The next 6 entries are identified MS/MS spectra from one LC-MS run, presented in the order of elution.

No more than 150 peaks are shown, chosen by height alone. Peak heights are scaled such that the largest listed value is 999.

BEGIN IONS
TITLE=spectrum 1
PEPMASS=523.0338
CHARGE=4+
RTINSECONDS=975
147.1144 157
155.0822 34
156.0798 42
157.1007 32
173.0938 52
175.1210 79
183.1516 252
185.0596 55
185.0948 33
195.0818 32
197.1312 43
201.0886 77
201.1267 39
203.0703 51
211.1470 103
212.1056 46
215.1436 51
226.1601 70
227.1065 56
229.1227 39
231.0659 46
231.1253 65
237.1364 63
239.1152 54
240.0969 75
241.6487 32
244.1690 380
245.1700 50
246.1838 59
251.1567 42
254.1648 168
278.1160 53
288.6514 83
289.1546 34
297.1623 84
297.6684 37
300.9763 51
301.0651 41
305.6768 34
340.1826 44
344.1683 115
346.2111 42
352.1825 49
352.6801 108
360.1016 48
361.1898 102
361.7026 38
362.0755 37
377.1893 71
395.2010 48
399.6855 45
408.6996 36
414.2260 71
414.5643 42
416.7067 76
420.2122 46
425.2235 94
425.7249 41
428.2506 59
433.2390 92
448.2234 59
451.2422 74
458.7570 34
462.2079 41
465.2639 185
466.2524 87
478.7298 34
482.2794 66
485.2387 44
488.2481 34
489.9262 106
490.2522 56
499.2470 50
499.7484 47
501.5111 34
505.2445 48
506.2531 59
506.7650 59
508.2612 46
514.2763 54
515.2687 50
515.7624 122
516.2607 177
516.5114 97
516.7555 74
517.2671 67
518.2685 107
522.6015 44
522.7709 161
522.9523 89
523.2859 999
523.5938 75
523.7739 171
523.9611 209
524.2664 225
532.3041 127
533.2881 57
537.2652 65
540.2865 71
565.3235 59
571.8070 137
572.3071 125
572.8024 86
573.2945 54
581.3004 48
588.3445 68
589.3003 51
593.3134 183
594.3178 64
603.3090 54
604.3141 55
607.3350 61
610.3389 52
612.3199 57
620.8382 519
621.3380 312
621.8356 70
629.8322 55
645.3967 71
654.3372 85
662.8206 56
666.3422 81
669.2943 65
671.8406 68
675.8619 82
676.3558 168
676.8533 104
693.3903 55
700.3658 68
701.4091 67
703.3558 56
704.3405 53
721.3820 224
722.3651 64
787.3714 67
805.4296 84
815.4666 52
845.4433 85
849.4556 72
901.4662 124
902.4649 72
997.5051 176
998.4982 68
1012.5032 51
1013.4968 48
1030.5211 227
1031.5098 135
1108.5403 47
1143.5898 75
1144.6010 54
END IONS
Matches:
1) RPPNQQQPIEGTDRVEPK | 0.99
Formula: C88H145N29O30
Mass error: +16.7 ppm
From protein: Y-box-binding protein 2 (YBX2, Q9Y2T7)
Location: 239-256
Specificity: one end was not made by the enzyme
Peak annotations: 147.1144 -> y_1 +K, 244.1690 -> y_2 +P, 901.4662 -> y_8, 451.2422 -> y_8++, 1030.5211 -> y_9 +E, 515.7624 -> y_9++, 1143.5898 -> y_10 +I, 620.8382 -> y_11++ +P, 414.2260 -> y_11+++, 254.1648 -> b_2 +RP, 465.2639 -> b_4 +PN, 593.3134 -> b_5 +Q, 297.1623 -> b_5++, 721.3820 -> b_6 +Q, 361.1898 -> b_6++, 425.2235 -> b_7++ +Q, 1012.5032 -> y_9-H2O, 506.7650 -> y_9-H2O++, 612.3199 -> y_11-NH3++, 675.8619 -> y_12-H2O++, 676.3558 -> y_12-NH3++, 237.1364 -> b_2-NH3, 448.2234 -> b_4-NH3, 288.6514 -> b_5-NH3++, 703.3558 -> b_6-H2O, 704.3405 -> b_6-NH3, 352.1825 -> b_6-H2O++, 352.6801 -> b_6-NH3++, 416.7067 -> b_7-NH3++, 722.3651 -> b_13-H2O++, 565.3235 -> a_5, 183.1516 -> int(PI-CO), 211.1470 -> int(PI), 212.1056 -> int(PN), 245.1700 -> y_2 M+1, 289.1546 -> b_5-NH3++ M+1, 414.5643 -> y_11+++ M+1, 425.7249 -> b_7++ M+1, 594.3178 -> b_5 M+1, 621.3380 -> y_11++ M+1, 621.8356 -> y_11++ M+2, 676.8533 -> y_12-NH3++ M+1, 902.4649 -> y_8 M+1, 1144.6010 -> y_10 M+1

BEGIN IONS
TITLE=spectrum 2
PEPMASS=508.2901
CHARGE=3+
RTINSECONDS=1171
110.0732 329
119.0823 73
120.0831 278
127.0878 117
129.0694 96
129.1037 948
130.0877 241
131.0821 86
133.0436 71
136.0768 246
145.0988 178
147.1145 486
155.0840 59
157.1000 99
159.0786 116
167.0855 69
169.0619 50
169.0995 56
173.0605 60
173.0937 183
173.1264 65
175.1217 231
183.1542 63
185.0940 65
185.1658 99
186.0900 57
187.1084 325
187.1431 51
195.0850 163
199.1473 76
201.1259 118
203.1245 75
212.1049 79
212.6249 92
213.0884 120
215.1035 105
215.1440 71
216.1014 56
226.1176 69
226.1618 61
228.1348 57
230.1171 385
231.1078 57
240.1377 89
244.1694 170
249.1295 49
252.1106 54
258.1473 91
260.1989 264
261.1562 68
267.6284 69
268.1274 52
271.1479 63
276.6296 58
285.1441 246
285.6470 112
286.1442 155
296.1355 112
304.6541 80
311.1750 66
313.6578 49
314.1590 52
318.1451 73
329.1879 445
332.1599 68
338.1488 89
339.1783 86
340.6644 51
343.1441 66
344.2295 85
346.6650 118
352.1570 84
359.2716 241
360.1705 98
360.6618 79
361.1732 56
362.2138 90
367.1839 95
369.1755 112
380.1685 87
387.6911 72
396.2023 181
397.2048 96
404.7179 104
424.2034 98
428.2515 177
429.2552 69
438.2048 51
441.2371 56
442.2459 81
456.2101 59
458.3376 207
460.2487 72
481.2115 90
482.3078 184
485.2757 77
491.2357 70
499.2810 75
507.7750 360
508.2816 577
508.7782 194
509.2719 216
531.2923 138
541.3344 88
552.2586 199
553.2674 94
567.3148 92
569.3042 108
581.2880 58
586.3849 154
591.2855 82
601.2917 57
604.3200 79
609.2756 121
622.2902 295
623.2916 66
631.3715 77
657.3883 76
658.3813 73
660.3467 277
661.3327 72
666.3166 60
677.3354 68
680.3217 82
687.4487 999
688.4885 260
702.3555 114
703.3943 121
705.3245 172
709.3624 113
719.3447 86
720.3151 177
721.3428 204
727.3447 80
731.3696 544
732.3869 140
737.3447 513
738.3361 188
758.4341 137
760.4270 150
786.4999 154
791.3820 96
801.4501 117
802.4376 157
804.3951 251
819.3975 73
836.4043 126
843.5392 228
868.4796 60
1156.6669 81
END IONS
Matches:
1) ATGHGQQGVTQVVLK | 0.99
Formula: C65H111N21O21
Mass error: +14.5 ppm
From protein: Host cell factor 1 (HCFC1, P51610)
Location: 822-836
Specificity: one end was not made by the enzyme
Peak annotations: 147.1145 -> y_1 +K, 260.1989 -> y_2 +L, 359.2716 -> y_3 +V, 458.3376 -> y_4 +V, 586.3849 -> y_5 +Q, 687.4487 -> y_6 +T, 344.2295 -> y_6++, 786.4999 -> y_7 +V, 843.5392 -> y_8 +G, 1156.6669 -> y_11 +GQQ, 173.0937 -> b_2 +AT, 230.1171 -> b_3 +G, 367.1839 -> b_4 +H, 424.2034 -> b_5 +G, 552.2586 -> b_6 +Q, 276.6296 -> b_6++, 680.3217 -> b_7 +Q, 340.6644 -> b_7++, 737.3447 -> b_8 +G, 369.1755 -> b_8++, 836.4043 -> b_9 +V, 129.1037 -> y_1-H2O, 130.0877 -> y_1-NH3, 541.3344 -> y_10-H2O++, 155.0840 -> b_2-H2O, 212.1049 -> b_3-H2O, 267.6284 -> b_6-H2O++, 720.3151 -> b_8-NH3, 360.1705 -> b_8-H2O++, 360.6618 -> b_8-NH3++, 819.3975 -> b_9-NH3, 145.0988 -> a_2, 339.1783 -> a_4, 396.2023 -> a_5, 240.1377 -> int(GVT-H2O), 252.1106 -> int(GHG), 258.1473 -> int(GVT), 311.1750 -> int(VTQ-H2O), 329.1879 -> int(VTQ), 110.0732 -> Imm-H, 397.2048 -> a_5 M+1

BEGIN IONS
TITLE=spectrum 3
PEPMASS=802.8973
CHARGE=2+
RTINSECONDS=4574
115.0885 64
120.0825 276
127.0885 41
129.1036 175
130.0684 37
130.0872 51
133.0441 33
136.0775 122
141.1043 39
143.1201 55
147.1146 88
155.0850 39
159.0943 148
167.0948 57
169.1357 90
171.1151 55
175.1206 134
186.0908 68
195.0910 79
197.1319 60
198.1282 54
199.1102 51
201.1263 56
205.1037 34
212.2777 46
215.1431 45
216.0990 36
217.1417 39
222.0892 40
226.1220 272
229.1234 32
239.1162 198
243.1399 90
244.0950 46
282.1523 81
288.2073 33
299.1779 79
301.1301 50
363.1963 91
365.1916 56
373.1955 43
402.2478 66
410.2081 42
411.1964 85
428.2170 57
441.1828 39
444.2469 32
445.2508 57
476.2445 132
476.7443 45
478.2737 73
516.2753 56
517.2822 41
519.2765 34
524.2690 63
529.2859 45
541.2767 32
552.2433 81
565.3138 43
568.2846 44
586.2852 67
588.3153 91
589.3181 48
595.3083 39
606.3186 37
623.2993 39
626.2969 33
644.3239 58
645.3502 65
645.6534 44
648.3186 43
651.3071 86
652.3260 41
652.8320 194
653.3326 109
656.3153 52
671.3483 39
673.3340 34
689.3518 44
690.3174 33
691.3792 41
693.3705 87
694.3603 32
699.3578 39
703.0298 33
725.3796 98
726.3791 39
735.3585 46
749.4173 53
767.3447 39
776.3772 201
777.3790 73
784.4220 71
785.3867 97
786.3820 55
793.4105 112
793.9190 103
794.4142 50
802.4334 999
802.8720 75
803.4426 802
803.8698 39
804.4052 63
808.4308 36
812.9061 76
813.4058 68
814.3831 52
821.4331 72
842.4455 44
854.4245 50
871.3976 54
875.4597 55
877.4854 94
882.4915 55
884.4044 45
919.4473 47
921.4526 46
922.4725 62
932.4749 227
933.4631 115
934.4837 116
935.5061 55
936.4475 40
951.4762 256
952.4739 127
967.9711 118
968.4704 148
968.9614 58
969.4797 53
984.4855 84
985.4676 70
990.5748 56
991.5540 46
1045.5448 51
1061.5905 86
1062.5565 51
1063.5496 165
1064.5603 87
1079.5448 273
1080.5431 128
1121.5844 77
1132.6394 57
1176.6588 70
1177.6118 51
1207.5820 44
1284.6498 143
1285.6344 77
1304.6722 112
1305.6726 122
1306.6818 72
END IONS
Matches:
1) GGWPQFGVGAEIC(+57.02)AR | 0.99
Formula: C71H105N21O20S
Mass error: +14.6 ppm
From protein: Pyruvate dehydrogenase E1 component subunit beta, mitochondrial (PDHB, P11177)
Location: 294-308
Specificity: one end was not made by the enzyme
Peak annotations: 175.1206 -> y_1 +R, 519.2765 -> y_4 +IC(+57.02)A, 648.3186 -> y_5 +E, 776.3772 -> y_7 +GA, 875.4597 -> y_8 +V, 932.4749 -> y_9 +G, 1079.5448 -> y_10 +F, 1207.5820 -> y_11 +Q, 1304.6722 -> y_12 +P, 652.8320 -> y_12++, 301.1301 -> b_3 +GGW, 595.3083 -> y_11-H2O++, 644.3239 -> y_12-NH3++, 120.0825 -> Imm-F, 133.0441 -> Imm-C(cam), 159.0943 -> Imm-W, 653.3326 -> y_12++ M+1, 777.3790 -> y_7 M+1, 1080.5431 -> y_10 M+1, 1305.6726 -> y_12 M+1, 1306.6818 -> y_12 M+2

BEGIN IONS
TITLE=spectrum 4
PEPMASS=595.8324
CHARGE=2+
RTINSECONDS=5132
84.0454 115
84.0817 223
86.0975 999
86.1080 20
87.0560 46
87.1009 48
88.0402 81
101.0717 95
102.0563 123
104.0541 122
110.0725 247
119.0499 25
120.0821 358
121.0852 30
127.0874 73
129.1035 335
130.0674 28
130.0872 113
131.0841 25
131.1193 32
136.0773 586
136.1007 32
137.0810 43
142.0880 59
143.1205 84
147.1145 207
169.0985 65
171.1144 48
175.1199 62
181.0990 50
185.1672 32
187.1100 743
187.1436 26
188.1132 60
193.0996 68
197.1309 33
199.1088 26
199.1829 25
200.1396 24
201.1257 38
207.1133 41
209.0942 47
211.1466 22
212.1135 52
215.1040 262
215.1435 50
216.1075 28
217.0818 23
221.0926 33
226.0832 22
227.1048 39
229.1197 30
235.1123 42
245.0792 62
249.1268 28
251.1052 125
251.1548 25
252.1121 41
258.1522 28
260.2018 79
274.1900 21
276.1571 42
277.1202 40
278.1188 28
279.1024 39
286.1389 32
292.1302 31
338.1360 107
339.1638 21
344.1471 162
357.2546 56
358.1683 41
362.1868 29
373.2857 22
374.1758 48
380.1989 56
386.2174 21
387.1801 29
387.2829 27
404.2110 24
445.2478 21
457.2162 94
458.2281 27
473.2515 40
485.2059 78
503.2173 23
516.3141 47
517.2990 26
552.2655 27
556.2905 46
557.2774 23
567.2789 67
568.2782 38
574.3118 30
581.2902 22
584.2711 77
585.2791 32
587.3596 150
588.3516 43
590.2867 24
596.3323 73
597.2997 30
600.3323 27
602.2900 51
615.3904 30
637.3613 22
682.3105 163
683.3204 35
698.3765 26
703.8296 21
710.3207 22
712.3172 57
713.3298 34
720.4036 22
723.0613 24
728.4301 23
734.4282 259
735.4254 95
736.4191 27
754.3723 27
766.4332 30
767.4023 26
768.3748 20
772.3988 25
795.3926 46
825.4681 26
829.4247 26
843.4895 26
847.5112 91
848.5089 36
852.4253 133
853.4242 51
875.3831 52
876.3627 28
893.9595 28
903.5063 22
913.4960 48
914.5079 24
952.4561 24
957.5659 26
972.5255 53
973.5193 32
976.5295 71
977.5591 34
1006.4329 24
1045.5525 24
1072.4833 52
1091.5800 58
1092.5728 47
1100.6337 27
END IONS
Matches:
1) VDELFAEIVR | 0.90
Formula: C54H87N13O17
Mass error: +13.4 ppm
Specificity: one end was not made by the enzyme
Peak annotations: 175.1199 -> y_1 +R, 274.1900 -> y_2 +V, 516.3141 -> y_4 +EI, 587.3596 -> y_5 +A, 734.4282 -> y_6 +F, 847.5112 -> y_7 +L, 1091.5800 -> y_9 +DE, 215.1040 -> b_2 +VD, 344.1471 -> b_3 +E, 187.1100 -> a_2, 84.0454 -> Imm-E-H2O, 86.0975 -> Imm-L/I, 88.0402 -> Imm-D, 102.0563 -> Imm-E, 120.0821 -> Imm-F, 87.1009 -> Imm-L/I M+1, 121.0852 -> Imm-F M+1, 188.1132 -> a_2 M+1, 216.1075 -> b_2 M+1, 735.4254 -> y_6 M+1, 848.5089 -> y_7 M+1

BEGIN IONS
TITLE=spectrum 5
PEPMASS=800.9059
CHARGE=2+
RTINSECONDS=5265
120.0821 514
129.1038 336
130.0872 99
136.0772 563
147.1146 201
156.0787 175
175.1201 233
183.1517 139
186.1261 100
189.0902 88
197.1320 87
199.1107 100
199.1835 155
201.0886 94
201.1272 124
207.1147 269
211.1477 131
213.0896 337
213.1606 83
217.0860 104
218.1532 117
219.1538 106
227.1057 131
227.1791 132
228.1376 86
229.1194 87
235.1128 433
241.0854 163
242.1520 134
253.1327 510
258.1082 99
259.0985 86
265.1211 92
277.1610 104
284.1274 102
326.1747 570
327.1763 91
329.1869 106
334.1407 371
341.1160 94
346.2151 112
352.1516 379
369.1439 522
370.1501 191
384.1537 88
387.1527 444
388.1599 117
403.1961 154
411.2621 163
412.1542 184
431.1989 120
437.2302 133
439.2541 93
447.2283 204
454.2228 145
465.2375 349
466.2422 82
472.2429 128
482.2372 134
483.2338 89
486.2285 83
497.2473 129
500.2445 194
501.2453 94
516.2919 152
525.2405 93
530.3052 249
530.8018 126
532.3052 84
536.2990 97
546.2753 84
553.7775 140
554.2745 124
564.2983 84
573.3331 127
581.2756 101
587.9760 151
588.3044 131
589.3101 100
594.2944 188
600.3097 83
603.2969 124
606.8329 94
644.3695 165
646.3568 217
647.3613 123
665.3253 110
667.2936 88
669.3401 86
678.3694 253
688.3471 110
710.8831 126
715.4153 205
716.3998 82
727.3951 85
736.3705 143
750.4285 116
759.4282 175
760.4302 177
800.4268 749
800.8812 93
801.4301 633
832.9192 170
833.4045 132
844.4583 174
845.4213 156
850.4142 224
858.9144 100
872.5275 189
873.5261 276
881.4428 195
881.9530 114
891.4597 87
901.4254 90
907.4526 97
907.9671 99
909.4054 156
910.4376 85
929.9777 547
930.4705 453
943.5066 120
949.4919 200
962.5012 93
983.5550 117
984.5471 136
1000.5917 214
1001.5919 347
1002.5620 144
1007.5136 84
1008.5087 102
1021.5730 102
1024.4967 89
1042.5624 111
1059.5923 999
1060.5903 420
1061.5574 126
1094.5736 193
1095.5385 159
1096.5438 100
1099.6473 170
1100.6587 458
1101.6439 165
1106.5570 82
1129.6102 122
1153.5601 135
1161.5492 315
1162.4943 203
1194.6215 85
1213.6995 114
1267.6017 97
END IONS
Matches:
1) SFVNGFVNAAFGQDK | 0.90
Formula: C73H105N19O22
Mass error: +18.2 ppm
From protein: 26S proteasome non-ATPase regulatory subunit 2 (PSMD2, Q13200)
Location: 375-389
Specificity: one end was not made by the enzyme
Peak annotations: 147.1146 -> y_1 +K, 447.2283 -> y_4 +GQD, 594.2944 -> y_5 +F, 665.3253 -> y_6 +A, 736.3705 -> y_7 +A, 850.4142 -> y_8 +N, 949.4919 -> y_9 +V, 1153.5601 -> y_11 +GF, 1267.6017 -> y_12 +N, 235.1128 -> b_2 +SF, 1007.5136 -> b_10, 129.1038 -> y_1-H2O, 130.0872 -> y_1-NH3, 431.1989 -> b_4-NH3, 207.1147 -> a_2, 120.0821 -> Imm-F, 1008.5087 -> b_10 M+1

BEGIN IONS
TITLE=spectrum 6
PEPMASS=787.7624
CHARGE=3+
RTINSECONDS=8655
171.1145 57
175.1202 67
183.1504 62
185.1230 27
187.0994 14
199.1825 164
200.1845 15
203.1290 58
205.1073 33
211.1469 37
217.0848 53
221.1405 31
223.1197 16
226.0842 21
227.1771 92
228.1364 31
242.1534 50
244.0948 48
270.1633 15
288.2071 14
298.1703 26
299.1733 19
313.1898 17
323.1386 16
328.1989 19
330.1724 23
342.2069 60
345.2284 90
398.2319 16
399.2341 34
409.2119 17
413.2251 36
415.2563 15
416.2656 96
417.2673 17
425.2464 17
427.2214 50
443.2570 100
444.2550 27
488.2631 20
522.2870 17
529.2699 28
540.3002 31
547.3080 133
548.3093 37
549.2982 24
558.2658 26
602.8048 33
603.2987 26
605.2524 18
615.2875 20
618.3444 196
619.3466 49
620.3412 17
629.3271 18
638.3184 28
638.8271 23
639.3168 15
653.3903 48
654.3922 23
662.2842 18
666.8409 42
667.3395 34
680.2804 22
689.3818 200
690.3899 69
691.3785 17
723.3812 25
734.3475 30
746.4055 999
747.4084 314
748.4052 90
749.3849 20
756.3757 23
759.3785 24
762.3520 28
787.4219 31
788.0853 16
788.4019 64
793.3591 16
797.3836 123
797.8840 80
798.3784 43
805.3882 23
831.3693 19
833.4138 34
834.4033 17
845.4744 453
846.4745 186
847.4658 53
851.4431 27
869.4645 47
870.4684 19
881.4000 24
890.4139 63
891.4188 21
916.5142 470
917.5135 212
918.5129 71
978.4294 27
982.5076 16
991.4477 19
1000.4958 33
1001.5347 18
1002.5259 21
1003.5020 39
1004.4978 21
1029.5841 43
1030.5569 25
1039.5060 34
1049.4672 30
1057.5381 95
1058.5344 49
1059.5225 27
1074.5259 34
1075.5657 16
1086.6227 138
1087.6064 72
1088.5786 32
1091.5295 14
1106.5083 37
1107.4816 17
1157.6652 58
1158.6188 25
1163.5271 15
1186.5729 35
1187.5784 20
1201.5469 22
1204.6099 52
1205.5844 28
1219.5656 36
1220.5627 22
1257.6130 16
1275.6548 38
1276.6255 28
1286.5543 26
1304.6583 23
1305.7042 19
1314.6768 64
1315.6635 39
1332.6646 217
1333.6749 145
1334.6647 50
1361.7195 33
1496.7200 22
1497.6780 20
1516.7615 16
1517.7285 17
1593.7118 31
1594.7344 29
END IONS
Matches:
1) IIDTPISEMGFAGIAVGAAMAGLR | 0.90
Formula: C104H173N27O31S2
Mass error: +17.8 ppm
Peak annotations: 175.1202 -> y_1 +R, 288.2071 -> y_2 +L, 345.2284 -> y_3 +G, 416.2656 -> y_4 +A, 547.3080 -> y_5 +M, 618.3444 -> y_6 +A, 689.3818 -> y_7 +A, 746.4055 -> y_8 +G, 845.4744 -> y_9 +V, 916.5142 -> y_10 +A, 1029.5841 -> y_11 +I, 1086.6227 -> y_12 +G, 1157.6652 -> y_13 +A, 227.1771 -> b_2 +II, 342.2069 -> b_3 +D, 443.2570 -> b_4 +T, 540.3002 -> b_5 +P, 653.3903 -> b_6 +I, 869.4645 -> b_8 +SE, 1000.4958 -> b_9 +M, 1057.5381 -> b_10 +G, 1204.6099 -> b_11 +F, 1275.6548 -> b_12 +A, 1332.6646 -> b_13 +G, 1516.7615 -> b_15 +IA, 328.1989 -> y_3-NH3, 399.2341 -> y_4-NH3, 1001.5347 -> y_21-H2O++, 1059.5225 -> y_22-NH3++, 425.2464 -> b_4-H2O, 522.2870 -> b_5-H2O, 851.4431 -> b_8-H2O, 982.5076 -> b_9-H2O, 1039.5060 -> b_10-H2O, 1186.5729 -> b_11-H2O, 1257.6130 -> b_12-H2O, 1314.6768 -> b_13-H2O, 199.1825 -> a_2, 415.2563 -> a_4, 171.1145 -> int(GI), 183.1504 -> int(PI-CO), 211.1469 -> int(PI), 217.0848 -> int(DT), 228.1364 -> int(AVG), 242.1534 -> int(AGI), 299.1733 -> int(AVGA), 313.1898 -> int(AGIA), 427.2214 -> int(IDTP), 558.2658 -> int(PISEM), 615.2875 -> int(PISEMG), 200.1845 -> a_2 M+1, 417.2673 -> y_4 M+1, 548.3093 -> y_5 M+1, 619.3466 -> y_6 M+1, 654.3922 -> b_6 M+1, 690.3899 -> y_7 M+1, 747.4084 -> y_8 M+1, 748.4052 -> y_8 M+2, 846.4745 -> y_9 M+1, 870.4684 -> b_8 M+1, 917.5135 -> y_10 M+1, 918.5129 -> y_10 M+2, 1058.5344 -> b_10 M+1, 1187.5784 -> b_11-H2O M+1, 1333.6749 -> b_13 M+1

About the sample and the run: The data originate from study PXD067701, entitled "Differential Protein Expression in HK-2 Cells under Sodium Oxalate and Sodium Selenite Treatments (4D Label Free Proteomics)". Organism of origin: Homo sapiens. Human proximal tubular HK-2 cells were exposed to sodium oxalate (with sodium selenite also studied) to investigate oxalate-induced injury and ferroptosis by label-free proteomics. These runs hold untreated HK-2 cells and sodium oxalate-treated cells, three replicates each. Urea lysis, FASP trypsin digestion; nanoLC (EASY nLC 1200, 30 cm C18, 150 min gradient) on Q Exactive HF-X, data-dependent acquisition, HCD top 60. Recorded for this sample: strain: HK-2; material: cells. Digestion enzyme: trypsin. Fragmentation | HCD.